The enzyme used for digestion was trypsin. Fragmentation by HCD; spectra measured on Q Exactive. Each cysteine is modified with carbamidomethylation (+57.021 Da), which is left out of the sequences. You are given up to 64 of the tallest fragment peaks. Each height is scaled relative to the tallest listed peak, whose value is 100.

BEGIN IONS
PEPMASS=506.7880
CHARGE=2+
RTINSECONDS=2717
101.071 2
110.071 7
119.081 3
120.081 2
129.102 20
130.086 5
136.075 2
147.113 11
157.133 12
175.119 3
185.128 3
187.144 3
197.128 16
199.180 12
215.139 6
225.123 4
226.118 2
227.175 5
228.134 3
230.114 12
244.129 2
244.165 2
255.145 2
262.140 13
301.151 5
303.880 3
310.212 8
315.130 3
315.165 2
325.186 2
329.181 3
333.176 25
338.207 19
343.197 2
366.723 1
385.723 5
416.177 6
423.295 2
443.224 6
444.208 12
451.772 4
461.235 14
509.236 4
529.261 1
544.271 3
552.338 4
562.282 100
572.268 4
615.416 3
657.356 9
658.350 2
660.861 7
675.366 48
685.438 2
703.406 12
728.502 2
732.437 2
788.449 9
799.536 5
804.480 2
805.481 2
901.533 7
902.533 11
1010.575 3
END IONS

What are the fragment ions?
| m/z | ion |
|---|---|
| 147.113 | y1 +K |
| 262.140 | y2 +D |
| 333.176 | y3 +A |
| 461.235 | y4 +Q |
| 562.282 | y5 +T |
| 675.366 | y6 +L |
| 788.449 | y7 +L |
| 901.533 | y8 +L |
| 225.123 | b2 +(pyro)-QL |
| 338.207 | b3 +L |
| 552.338 | b5 +LT |
| 129.102 | y1-H2O |
| 130.086 | y1-NH3 |
| 244.129 | y2-H2O |
| 315.165 | y3-H2O |
| 443.224 | y4-H2O |
| 444.208 | y4-NH3 |
| 544.271 | y5-H2O |
| 657.356 | y6-H2O |
| 329.181 | y6-H2O++ |
| 385.723 | y7-H2O++ |
| 197.128 | a2 |
| 310.212 | a3 |
| 187.144 | int. LT-CO |
| 199.180 | int. LL-CO |
| 215.139 | int. LT |
| 227.175 | int. LL |
| 230.114 | int. TQ |
| 301.151 | int. TQA |
| 315.130 | int. QAD |
| 325.186 | int. LTQ-H2O |
| 343.197 | int. LTQ |
| 416.177 | int. TQAD |
| 101.071 | imm Q |

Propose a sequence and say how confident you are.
{"(pyro)-QLLLTQADK": "99%"}

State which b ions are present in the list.
b2, b3 and b5.

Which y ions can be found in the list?
y1, y2, y3, y4, y5, y6, y7 and y8.

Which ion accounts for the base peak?
Ion y5 is the peak at m/z 562.282: the last 5 residues (TQADK), charge 1+.